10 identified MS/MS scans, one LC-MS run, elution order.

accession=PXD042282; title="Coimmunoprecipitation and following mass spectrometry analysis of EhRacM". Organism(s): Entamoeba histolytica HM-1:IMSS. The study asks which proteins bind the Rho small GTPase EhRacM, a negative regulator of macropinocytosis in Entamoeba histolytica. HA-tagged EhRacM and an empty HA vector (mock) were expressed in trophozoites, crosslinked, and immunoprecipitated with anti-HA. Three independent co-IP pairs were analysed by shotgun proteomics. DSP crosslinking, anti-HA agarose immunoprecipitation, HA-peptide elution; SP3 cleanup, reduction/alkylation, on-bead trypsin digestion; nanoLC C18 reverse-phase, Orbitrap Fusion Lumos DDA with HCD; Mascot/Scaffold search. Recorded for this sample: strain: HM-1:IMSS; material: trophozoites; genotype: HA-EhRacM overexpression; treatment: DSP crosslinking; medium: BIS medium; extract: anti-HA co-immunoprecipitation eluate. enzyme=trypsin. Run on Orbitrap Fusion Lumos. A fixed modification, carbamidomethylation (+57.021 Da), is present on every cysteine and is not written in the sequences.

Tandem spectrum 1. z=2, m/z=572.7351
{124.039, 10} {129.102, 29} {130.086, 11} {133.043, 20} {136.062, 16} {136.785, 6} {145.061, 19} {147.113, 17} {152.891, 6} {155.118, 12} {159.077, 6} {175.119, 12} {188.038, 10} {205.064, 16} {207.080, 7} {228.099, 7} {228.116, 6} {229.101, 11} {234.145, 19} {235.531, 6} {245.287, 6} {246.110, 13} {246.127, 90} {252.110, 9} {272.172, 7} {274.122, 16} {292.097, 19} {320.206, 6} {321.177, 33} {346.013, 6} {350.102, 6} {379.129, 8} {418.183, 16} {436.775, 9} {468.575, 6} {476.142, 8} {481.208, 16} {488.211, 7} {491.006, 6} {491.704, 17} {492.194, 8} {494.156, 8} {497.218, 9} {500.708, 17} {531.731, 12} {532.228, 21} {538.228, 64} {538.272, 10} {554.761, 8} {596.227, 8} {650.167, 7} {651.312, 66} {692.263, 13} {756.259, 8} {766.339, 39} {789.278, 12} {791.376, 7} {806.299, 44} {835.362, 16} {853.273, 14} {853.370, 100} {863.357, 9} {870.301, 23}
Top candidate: SGM[Oxidation]SDLGCSSK [0.99]
Theoretical neutral mass: 1143.4536 Da | Precursor error: +1.8 ppm | Bond coverage: 9 of 10
Labelled peaks: 129.102 -> y1-H2O; 130.086 -> y1-NH3; 133.043 -> imm C(cam); 145.061 -> b2; 147.113 -> y1; 205.064 -> internal-GM[Oxidation]; 228.099 -> b3-CH4SO; 234.145 -> y2; 292.097 -> b3; 321.177 -> y3; 350.102 -> internal-M[Oxidation]SD; 379.129 -> b4; 418.183 -> y8-H2O 2+; 476.142 -> b5-H2O; 481.208 -> y4; 491.704 -> y9-H2O 2+; 492.194 -> y9-NH3 2+; 494.156 -> b5; 500.708 -> y9 2+; 538.228 -> y5; 651.312 -> y6; 766.339 -> y7; 835.362 -> y8-H2O; 853.370 -> y8

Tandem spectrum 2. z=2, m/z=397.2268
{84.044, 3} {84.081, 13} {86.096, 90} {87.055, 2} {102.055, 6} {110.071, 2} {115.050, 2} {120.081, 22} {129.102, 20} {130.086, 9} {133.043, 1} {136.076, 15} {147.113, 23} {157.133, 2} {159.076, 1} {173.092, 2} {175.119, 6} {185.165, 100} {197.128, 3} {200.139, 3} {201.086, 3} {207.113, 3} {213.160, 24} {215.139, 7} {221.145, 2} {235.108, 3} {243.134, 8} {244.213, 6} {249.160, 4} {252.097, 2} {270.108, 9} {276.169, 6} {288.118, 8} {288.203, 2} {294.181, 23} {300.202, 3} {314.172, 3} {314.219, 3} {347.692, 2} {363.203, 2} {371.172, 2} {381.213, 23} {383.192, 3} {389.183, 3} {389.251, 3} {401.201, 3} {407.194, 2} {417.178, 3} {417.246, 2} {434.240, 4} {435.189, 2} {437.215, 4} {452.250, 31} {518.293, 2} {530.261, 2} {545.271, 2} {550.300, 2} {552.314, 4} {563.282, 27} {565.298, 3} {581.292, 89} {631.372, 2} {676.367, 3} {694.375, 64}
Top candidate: VLEASFK [0.99]
Theoretical neutral mass: 792.4382 Da | Precursor error: +1.1 ppm | Bond coverage: 6 of 6
Labelled peaks: 84.044 -> imm E-H2O; 84.081 -> imm K-NH3; 86.096 -> imm L/I; 102.055 -> imm E; 120.081 -> imm F; 129.102 -> y1-H2O; 130.086 -> y1-NH3; 147.113 -> y1; 159.076 -> internal-AS; 173.092 -> internal-EA-CO; 185.165 -> a2; 201.086 -> internal-EA; 207.113 -> internal-SF-CO; 213.160 -> b2; 215.139 -> internal-LE-CO; 235.108 -> internal-SF; 243.134 -> internal-LE; 270.108 -> internal-EAS-H2O; 276.169 -> y2-H2O; 288.118 -> internal-EAS; 294.181 -> y2; 314.172 -> internal-LEA; 347.692 -> y6 2+; 363.203 -> y3-H2O; 381.213 -> y3; 401.201 -> internal-LEAS; 434.240 -> y4-H2O; 435.189 -> internal-EASF; 452.250 -> y4; 563.282 -> y5-H2O; 581.292 -> y5; 676.367 -> y6-H2O; 694.375 -> y6

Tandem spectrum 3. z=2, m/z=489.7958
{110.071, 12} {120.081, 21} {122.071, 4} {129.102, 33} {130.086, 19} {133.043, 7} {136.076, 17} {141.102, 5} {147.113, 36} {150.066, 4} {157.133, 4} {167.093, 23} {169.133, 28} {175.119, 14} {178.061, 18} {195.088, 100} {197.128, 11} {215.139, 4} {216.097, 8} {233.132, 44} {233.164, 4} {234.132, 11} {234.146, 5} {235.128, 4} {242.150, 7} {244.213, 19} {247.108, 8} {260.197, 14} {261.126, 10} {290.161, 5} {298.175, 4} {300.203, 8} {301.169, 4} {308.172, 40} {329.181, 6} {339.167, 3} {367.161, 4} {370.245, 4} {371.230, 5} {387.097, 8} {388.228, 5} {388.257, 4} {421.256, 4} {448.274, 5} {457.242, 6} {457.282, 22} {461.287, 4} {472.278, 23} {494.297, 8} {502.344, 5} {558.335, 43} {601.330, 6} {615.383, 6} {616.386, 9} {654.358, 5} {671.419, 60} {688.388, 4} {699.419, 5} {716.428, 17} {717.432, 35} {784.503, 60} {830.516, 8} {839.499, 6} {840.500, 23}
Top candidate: GHLLGIGGVR [0.99]
Theoretical neutral mass: 977.5770 Da | Precursor error: -0.0 ppm | Bond coverage: 6 of 9
Labelled peaks: 110.071 -> imm H; 167.093 -> a2; 175.119 -> y1; 195.088 -> b2; 290.161 -> b3-H2O; 308.172 -> b3; 388.228 -> y4; 421.256 -> b4; 461.287 -> y9 2+; 558.335 -> y6; 671.419 -> y7; 784.503 -> y8

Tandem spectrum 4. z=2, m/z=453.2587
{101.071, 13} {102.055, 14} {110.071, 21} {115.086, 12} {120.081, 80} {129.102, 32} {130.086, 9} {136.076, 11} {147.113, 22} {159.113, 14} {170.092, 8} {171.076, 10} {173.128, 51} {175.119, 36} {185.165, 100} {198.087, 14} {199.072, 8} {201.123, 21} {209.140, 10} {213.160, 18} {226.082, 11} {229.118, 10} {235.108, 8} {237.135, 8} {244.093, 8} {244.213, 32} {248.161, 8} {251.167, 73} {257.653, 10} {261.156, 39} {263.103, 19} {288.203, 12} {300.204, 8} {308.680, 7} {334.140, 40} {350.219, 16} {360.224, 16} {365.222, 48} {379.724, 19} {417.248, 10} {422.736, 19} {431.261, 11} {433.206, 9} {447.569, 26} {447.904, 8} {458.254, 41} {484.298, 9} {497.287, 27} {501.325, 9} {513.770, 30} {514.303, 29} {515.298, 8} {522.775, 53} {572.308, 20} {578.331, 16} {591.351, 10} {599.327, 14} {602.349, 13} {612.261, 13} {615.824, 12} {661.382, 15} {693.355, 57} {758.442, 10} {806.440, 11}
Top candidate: VIDFAVNK [0.99]
Theoretical neutral mass: 904.5018 Da | Precursor error: +1.1 ppm | Bond coverage: 7 of 7
Labelled peaks: 120.081 -> imm F; 129.102 -> y1-H2O; 130.086 -> y1-NH3; 147.113 -> y1; 185.165 -> a2; 213.160 -> b2; 261.156 -> y2; 334.140 -> internal-DFA; 360.224 -> y3; 431.261 -> y4; 433.206 -> internal-DFAV; 578.331 -> y5; 693.355 -> y6; 806.440 -> y7

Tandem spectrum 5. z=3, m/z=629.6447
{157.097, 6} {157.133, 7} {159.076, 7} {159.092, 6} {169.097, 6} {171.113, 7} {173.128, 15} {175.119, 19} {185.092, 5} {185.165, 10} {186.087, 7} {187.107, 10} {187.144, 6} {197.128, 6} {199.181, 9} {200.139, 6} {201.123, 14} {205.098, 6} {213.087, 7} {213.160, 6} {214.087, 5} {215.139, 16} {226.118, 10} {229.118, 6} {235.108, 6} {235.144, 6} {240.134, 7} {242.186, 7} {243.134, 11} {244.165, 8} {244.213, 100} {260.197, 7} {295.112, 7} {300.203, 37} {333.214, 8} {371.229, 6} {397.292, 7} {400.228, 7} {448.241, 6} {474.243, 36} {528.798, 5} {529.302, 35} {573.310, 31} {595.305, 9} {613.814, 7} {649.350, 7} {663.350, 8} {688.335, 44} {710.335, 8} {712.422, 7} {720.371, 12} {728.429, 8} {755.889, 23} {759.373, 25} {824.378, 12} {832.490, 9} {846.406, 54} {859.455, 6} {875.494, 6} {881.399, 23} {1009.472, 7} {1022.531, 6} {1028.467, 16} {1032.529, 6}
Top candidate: IKEIVEM[Oxidation]FGNDFDSVK [0.90]
Theoretical neutral mass: 1885.9132 Da | Precursor error: -0.5 ppm | Bond coverage: 10 of 15
Labelled peaks: 242.186 -> b2; 333.214 -> y3; 371.229 -> b3; 448.241 -> y4; 595.305 -> y5; 710.335 -> y6; 712.422 -> b6; 824.378 -> y7; 859.455 -> b7; 881.399 -> y8; 1028.467 -> y9

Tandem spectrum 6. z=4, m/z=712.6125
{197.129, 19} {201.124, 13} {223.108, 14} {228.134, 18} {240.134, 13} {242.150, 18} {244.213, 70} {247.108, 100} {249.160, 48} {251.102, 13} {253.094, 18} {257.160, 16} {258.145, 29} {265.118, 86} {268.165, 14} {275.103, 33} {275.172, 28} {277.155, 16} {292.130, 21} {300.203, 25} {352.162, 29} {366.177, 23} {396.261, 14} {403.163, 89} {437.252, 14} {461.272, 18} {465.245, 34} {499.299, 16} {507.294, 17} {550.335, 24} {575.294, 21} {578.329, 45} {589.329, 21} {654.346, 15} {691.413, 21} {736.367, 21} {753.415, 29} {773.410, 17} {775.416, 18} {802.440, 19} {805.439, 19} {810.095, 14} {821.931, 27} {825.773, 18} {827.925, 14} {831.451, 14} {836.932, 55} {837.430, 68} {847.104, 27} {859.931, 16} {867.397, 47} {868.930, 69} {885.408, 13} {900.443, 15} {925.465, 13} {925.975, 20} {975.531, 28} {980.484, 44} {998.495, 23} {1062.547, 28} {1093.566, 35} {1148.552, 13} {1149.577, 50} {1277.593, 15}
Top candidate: EYQIVDHLLPGLKEEVM[Oxidation]TM[Oxidation]QSVQK [0.90]
Theoretical neutral mass: 2846.4194 Da | Precursor error: +0.5 ppm | Bond coverage: 7 of 23
Labelled peaks: 257.160 -> y2-H2O; 258.145 -> y2-NH3; 265.118 -> a2; 268.165 -> internal-LPG; 275.103 -> b2-H2O; 275.172 -> y2; 352.162 -> internal-VDH; 366.177 -> internal-DHL; 396.261 -> internal-PGLK; 403.163 -> b3-H2O; 461.272 -> y4; 465.245 -> internal-IVDH; 589.329 -> y5; 654.346 -> internal-PGLKEE; 736.367 -> y6; 773.410 -> y7-CH4SO; 836.932 -> y15-CH4SO 2+; 837.430 -> y15-CH4SO 2+ M+1; 859.931 -> y15-H2O 2+; 867.397 -> b7-H2O; 868.930 -> y15 2+; 885.408 -> b7; 925.465 -> y16 2+; 980.484 -> b8-H2O; 998.495 -> b8; 1093.566 -> b9-H2O

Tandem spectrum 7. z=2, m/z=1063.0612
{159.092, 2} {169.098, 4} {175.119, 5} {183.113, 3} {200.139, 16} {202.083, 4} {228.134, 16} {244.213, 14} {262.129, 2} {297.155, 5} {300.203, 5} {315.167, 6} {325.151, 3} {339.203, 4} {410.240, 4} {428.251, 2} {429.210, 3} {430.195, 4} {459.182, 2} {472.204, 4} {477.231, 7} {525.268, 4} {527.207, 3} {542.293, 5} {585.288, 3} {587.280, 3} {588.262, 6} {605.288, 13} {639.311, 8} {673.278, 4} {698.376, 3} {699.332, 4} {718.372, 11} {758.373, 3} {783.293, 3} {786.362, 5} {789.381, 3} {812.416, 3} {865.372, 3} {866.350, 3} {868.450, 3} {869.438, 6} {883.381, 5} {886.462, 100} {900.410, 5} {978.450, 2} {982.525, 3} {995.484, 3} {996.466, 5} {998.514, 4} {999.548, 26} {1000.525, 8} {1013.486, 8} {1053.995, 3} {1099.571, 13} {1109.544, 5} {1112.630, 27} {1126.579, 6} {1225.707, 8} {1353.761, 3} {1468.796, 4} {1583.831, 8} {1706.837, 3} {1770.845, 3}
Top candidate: NISNLDDQIIIPAIQNDTK [0.99]
Theoretical neutral mass: 2124.1063 Da | Precursor error: +0.7 ppm | Bond coverage: 13 of 18
Labelled peaks: 169.098 -> internal-PA; 200.139 -> a2; 202.083 -> internal-SN; 228.134 -> b2; 297.155 -> b3-H2O; 315.167 -> b3; 410.240 -> internal-PAIQ; 428.251 -> internal-ISNL; 429.210 -> b4; 430.195 -> internal-SNLD; 459.182 -> internal-QNDT; 472.204 -> internal-LDDQ; 477.231 -> y4; 525.268 -> b5-NH3; 542.293 -> b5; 587.280 -> y5-H2O; 588.262 -> y5-NH3; 605.288 -> y5; 639.311 -> b6-H2O; 718.372 -> y6; 868.450 -> y8-H2O; 869.438 -> y8-NH3; 883.381 -> b8-NH3; 886.462 -> y8; 900.410 -> b8; 982.525 -> y9-NH3; 995.484 -> b9-H2O; 996.466 -> b9-NH3; 999.548 -> y9; 1013.486 -> b9; 1109.544 -> b10-NH3; 1112.630 -> y10; 1126.579 -> b10; 1225.707 -> y11; 1353.761 -> y12; 1468.796 -> y13; 1583.831 -> y14

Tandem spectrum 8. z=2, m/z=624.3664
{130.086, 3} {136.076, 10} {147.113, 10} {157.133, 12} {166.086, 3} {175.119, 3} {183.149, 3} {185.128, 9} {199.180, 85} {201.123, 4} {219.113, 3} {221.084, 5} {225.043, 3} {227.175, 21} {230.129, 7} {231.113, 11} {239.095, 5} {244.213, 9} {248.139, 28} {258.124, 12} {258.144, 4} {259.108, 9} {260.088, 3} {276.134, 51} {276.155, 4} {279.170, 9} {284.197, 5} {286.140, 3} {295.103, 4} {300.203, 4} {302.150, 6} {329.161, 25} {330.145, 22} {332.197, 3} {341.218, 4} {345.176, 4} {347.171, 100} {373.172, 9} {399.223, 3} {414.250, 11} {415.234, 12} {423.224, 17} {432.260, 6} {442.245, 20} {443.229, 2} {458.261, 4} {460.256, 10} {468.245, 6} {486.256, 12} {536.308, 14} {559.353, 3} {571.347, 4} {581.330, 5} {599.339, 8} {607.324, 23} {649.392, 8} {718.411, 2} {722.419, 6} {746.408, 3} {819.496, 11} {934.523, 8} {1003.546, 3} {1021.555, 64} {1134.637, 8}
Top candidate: IISDGLLLFEK [0.99]
Theoretical neutral mass: 1246.7173 Da | Precursor error: +0.8 ppm | Bond coverage: 10 of 10
Labelled peaks: 130.086 -> y1-NH3; 147.113 -> y1; 199.180 -> a2; 227.175 -> b2; 258.144 -> y2-H2O; 260.088 -> internal-SDG; 276.155 -> y2; 284.197 -> internal-GLL; 286.140 -> internal-DGL; 373.172 -> internal-ISDG; 399.223 -> internal-DGLL; 423.224 -> y3; 458.261 -> a5; 468.245 -> b5-H2O; 486.256 -> b5; 536.308 -> y4; 571.347 -> a6; 581.330 -> b6-H2O; 599.339 -> b6; 649.392 -> y5; 819.496 -> y7; 934.523 -> y8; 1003.546 -> y9-H2O; 1021.555 -> y9; 1134.637 -> y10

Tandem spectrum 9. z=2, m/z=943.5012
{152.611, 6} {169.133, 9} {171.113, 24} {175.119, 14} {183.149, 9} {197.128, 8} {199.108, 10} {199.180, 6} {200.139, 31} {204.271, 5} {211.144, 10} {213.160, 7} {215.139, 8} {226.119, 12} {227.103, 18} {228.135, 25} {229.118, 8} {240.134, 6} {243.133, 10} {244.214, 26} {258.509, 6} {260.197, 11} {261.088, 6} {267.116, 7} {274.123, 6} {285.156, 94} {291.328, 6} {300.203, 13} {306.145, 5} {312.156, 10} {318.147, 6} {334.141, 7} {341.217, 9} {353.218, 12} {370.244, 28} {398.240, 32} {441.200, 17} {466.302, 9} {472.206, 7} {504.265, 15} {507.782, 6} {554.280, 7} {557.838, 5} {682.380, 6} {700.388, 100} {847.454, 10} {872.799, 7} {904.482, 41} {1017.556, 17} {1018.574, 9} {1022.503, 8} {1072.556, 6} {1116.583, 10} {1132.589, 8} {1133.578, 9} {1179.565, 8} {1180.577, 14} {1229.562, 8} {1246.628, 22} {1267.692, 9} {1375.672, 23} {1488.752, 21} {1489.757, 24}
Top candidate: GINILENDIGFPVDELK [0.99]
Theoretical neutral mass: 1884.9833 Da | Precursor error: +2.4 ppm | Bond coverage: 12 of 16
Labelled peaks: 169.133 -> internal-PV-CO; 171.113 -> b2; 197.128 -> internal-PV; 200.139 -> internal-IN-CO; 215.139 -> internal-LE-CO; 228.135 -> internal-IN; 229.118 -> internal-DI; 243.133 -> internal-LE; 260.197 -> y2; 285.156 -> b3; 312.156 -> internal-PVD; 341.217 -> internal-INI; 370.244 -> a4; 398.240 -> b4; 441.200 -> internal-PVDE; 472.206 -> internal-LEND; 504.265 -> y4; 554.280 -> internal-PVDEL; 682.380 -> y6-H2O; 700.388 -> y6; 847.454 -> y7; 904.482 -> y8; 1017.556 -> y9; 1022.503 -> b10-NH3; 1132.589 -> y10; 1246.628 -> y11; 1375.672 -> y12; 1488.752 -> y13; 1489.757 -> y13 M+1

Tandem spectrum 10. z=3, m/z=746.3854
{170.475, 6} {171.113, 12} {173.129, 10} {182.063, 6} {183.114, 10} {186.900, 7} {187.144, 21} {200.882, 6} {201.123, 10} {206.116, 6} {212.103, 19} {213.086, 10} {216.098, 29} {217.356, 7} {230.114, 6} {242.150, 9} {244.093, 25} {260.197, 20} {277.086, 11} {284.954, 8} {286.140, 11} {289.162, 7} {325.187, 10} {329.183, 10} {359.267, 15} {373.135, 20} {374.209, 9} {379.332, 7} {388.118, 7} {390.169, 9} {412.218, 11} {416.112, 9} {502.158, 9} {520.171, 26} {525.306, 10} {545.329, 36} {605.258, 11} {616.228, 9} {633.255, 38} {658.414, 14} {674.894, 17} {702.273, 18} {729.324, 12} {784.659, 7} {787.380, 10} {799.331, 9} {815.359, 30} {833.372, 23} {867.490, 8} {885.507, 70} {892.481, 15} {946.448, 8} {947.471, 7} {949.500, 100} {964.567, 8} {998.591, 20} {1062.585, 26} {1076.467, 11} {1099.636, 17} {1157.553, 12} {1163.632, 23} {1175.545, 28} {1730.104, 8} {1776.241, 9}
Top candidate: NEEM[Oxidation]LLSLQTIGM[Oxidation]SIGEVLK [0.99]
Theoretical neutral mass: 2236.1331 Da | Precursor error: +0.6 ppm | Bond coverage: 14 of 19
Labelled peaks: 171.113 -> internal-IG; 173.129 -> internal-LS-CO; 183.114 -> internal-LS-H2O; 201.123 -> internal-LS; 212.103 -> internal-QT-H2O; 216.098 -> a2; 230.114 -> internal-QT; 242.150 -> internal-LQ; 244.093 -> b2; 260.197 -> y2; 277.086 -> internal-EM[Oxidation]; 286.140 -> internal-GEV; 329.183 -> internal-SLQ; 359.267 -> y3; 373.135 -> b3; 374.209 -> internal-M[Oxidation]LL; 390.169 -> internal-EM[Oxidation]L; 502.158 -> b4-H2O; 520.171 -> b4; 545.329 -> y5; 605.258 -> a5; 616.228 -> b5-NH3; 633.255 -> b5; 658.414 -> y6; 815.359 -> b7-H2O; 833.372 -> b7; 885.507 -> y9-CH4SO; 892.481 -> y8; 946.448 -> b8; 949.500 -> y9; 998.591 -> y10-CH4SO; 1062.585 -> y10; 1099.636 -> y11-CH4SO; 1157.553 -> b10-H2O; 1163.632 -> y11